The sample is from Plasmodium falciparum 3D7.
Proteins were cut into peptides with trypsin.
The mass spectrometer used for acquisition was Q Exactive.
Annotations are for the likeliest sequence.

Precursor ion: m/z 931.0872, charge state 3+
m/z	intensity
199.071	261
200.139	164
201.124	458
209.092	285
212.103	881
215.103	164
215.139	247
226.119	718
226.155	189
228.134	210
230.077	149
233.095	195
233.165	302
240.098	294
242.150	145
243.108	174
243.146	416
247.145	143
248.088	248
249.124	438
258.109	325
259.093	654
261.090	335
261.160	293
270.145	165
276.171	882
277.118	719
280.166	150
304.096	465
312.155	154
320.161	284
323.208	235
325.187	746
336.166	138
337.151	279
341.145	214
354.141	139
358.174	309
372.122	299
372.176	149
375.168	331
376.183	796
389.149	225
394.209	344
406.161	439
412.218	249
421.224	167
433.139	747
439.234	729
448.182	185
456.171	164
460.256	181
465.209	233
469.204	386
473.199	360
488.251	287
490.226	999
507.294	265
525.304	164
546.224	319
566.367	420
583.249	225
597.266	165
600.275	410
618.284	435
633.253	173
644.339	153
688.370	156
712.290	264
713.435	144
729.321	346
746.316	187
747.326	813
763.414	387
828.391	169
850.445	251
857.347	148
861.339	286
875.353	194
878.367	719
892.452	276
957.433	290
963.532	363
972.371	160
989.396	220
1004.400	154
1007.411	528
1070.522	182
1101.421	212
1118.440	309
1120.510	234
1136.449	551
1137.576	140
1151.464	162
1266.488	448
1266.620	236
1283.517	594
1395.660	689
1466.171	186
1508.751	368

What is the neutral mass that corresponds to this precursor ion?
Neutral mass: 2790.240 Da; formula: (m/z − 1.00728) × 3.

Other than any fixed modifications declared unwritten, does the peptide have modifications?
Yes, this peptide has propionamide on C9.

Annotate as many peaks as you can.
490.226 y4 | 276.171 b2 | 747.326 y6 | 376.183 y3 | 433.139 internal-C[Propionamide]EE | 325.187 internal-PNL | 439.234 b3 | 878.367 y7 | 1395.660 b11 | 1283.517 y10 | 1136.449 y9 | 1007.411 y8 | 1266.488 y10-NH3 | 406.161 internal-FEE | 618.284 y5 | 600.275 y5-H2O | 763.414 b6 | 1508.751 b12 | 963.532 b8 | 473.199 y4-NH3 | 729.321 y6-H2O | 375.168 internal-YPN | 546.224 internal-LC[Propionamide]EE | 1118.440 y9-H2O | 358.174 y3-H2O | 488.251 internal-YPNL | 861.339 y7-NH3 | 850.445 b7 | 412.218 internal-PNLS | 248.088 y2 | 1266.620 b10 | 389.149 internal-MEQ | 989.396 y8-H2O | 633.253 y10-H2O 2+ | 421.224 b3-H2O | 525.304 internal-PNLSL | 230.077 y2-H2O | 372.176 internal-EEL | 1137.576 b9

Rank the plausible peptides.
FKYPNLSLC[Propionamide]EELFEEMEQNKDN
Reliability: 90%

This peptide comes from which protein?
Ubiquitin-like protein, putative (PF3D7_0922100, Q8I2T2), residues 1521 to 1542.

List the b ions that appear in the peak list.
b2, b3, b6, b7, b8, b9, b10, b11 and b12.

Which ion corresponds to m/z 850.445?
m/z 850.445: b7, the first 7 residues (FKYPNLS), charge 1+.

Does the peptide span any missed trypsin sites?
Missed sites: 2, after K2 and K20.